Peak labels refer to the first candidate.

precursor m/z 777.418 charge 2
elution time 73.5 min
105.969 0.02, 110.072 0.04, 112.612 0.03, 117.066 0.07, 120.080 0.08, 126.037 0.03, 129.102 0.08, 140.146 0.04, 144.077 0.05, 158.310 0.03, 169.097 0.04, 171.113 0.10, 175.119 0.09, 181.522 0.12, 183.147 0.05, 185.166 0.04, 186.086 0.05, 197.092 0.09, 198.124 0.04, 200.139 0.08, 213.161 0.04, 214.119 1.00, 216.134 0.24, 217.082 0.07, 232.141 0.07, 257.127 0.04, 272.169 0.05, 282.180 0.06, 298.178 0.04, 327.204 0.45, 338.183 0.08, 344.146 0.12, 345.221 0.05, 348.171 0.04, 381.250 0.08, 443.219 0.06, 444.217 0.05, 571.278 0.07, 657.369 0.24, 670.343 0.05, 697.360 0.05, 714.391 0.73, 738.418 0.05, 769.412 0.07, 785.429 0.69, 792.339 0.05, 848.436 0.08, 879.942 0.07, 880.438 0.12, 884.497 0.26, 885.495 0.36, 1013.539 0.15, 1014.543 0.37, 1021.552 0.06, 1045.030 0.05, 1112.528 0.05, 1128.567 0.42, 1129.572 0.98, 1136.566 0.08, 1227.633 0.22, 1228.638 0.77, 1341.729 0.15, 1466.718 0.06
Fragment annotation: y1 +R (175.119), y2 +G (232.141), y3 +L (345.221), y6 +PTN (657.369), y7 +G (714.391), y8 +A (785.429), y9 +V (884.497), y10 +E (1013.539), y11 +D (1128.567), y12 +V (1227.633), b2 +VN (214.119), b3 +I (327.204), b6 +VDE (670.343), b7 +V (769.412), y7-NH3 (697.360), b2-NH3 (197.092), b9-NH3 (880.438), internal-VA (171.113), internal-IV-CO (185.166), internal-IV (213.161), internal-VDE (344.146)
Candidate sequences:
1. VNIVDEVAGPTNLGR [0.99]
PTMs: none
Molecular formula: C66H112N20O23
Share of listed intensity explained: 51%
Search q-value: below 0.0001
Protein's organism: Toxoplasma gondii
Order not fixed by the main ion series: V1-N2, P10-N12

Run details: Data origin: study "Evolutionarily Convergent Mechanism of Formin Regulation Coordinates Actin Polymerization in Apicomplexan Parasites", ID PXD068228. The sample was obtained from Toxoplasma gondii ME49. Sample details: strain: ME49; extract: in-gel tryptic digest. The sample was digested using trypsin. Data acquired on Orbitrap Eclipse.